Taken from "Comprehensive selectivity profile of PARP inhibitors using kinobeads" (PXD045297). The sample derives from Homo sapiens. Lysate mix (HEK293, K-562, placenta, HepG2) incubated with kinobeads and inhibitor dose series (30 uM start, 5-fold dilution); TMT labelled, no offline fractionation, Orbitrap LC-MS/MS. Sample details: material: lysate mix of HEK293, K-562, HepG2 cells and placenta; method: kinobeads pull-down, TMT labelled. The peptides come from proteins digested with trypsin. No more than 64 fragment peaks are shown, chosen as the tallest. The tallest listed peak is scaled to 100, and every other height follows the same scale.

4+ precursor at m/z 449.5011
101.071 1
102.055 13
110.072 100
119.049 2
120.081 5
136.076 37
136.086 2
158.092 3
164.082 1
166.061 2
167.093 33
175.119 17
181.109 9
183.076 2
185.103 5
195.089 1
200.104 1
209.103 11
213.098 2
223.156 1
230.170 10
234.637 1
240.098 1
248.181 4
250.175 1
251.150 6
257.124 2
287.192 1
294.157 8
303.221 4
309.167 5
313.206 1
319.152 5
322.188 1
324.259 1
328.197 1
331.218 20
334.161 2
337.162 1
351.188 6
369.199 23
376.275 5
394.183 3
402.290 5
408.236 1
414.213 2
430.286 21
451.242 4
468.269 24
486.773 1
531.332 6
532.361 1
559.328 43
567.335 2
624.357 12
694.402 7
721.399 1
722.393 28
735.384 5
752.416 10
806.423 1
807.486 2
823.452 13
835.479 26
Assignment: (+229.16)-TVEYLHAQGVVH(+57.02)R (confidence 0.90)
Modified residues: a TMT 6/10/11-plex tag on the N-terminus and carbamidomethylation on H12 | Chemical formula: C77[13C]4H128N23[15N]O22 | Share of listed intensity explained: 85% | Cleavages seen: 12 of 12 | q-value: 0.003 | Observed mass: 1793.975 Da
Peak assignments: imm(H) = 110.072 | b3 = 559.328 | imm(Y) = 136.076 | b4 = 722.393 | b5 = 835.479 | y3 = 468.269 | y2 = 369.199 | b2 = 430.286 | b1 = 331.218 | y1 = 175.119 | y7 = 823.452 | imm(E) = 102.055 | y5 = 624.357 | HA internal = 209.103 | y6 = 752.416 | cleaved tag = 230.170 | HA-28 internal = 181.109 | VH(+57.02) internal = 294.157 | a4 = 694.402 | a3 = 531.332 | y2-18 = 351.188 | LH internal = 251.150 | a2 = 402.290 | y6-17 = 735.384 | y2^2+ = 185.103 | y3-17 = 451.242 | a1 = 303.221 | HAQG internal = 394.183 | y1-17 = 158.092 | AQG internal = 257.124 | a5 = 807.486 | YLH internal = 414.213 | y4 = 567.335 | y7-17 = 806.423 | b6^2+ = 486.773 | LHA internal = 322.188 | AQ internal = 200.104 | LH-28 internal = 223.156 | HAQ internal = 337.162 | imm(Q) = 101.071 | y3^2+ = 234.637